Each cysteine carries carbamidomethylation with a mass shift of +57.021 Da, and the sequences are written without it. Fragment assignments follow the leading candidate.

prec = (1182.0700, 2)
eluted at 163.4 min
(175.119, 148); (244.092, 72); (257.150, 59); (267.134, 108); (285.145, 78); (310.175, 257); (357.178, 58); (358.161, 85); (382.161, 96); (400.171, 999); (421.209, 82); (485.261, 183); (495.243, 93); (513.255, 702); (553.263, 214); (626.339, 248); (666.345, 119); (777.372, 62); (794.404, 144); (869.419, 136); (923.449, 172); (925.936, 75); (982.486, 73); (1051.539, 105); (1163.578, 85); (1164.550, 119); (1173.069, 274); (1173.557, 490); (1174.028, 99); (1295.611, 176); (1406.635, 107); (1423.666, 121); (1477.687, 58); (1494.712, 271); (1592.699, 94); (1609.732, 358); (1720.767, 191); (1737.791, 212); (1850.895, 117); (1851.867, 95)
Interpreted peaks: 310.175 y2, 553.263 y4, 666.345 y5, 794.404 y6, 923.449 y7, 1051.539 y8, 1295.611 y10, 1423.666 y11, 1494.712 y12, 1609.732 y13, 1737.791 y14, 1850.895 y15, 925.936 y15++, 982.486 y16++, 285.145 b2, 400.171 b3, 513.255 b4, 626.339 b5, 869.419 b7, 421.209 y3-H2O, 777.372 y6-NH3, 1406.635 y11-NH3, 1477.687 y12-NH3, 1592.699 y13-NH3, 1720.767 y14-NH3, 267.134 b2-H2O, 382.161 b3-H2O, 495.243 b4-H2O, 257.150 a2, 485.261 a4, 1173.069 prec-H2O++, 1173.557 prec-NH3++, 244.092 QD internal, 357.178 LQD internal, 358.161 EDL internal
Top candidate: (+42.01)-LEDLLQDAQDEKEQLNEYK 0.99
Mods: acetylation on the N-terminus
Elemental formula: C101H159N25O40
Calculated mass: 2362.1176 Da
Precursor error: +3.3 ppm
Taxon: Homo sapiens
Neutral mass: 2362.125 Da
Residues the ladder does not order: L1-E2, D10-E11, N16-E17, Y18-K19

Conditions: The biological material was derived from Homo sapiens. Recorded for this sample: strain: OVISE; material: cultured cells; genotype: ARID1A mutant with tet-inducible wild-type ARID1A; treatment: doxycycline (ARID1A induction); dose: 1 µg/ml; time: 96 h; medium: RPMI 1640 with 10% fetal calf serum. The proteins had been digested by trypsin. Tandem mass spectra were obtained by HCD.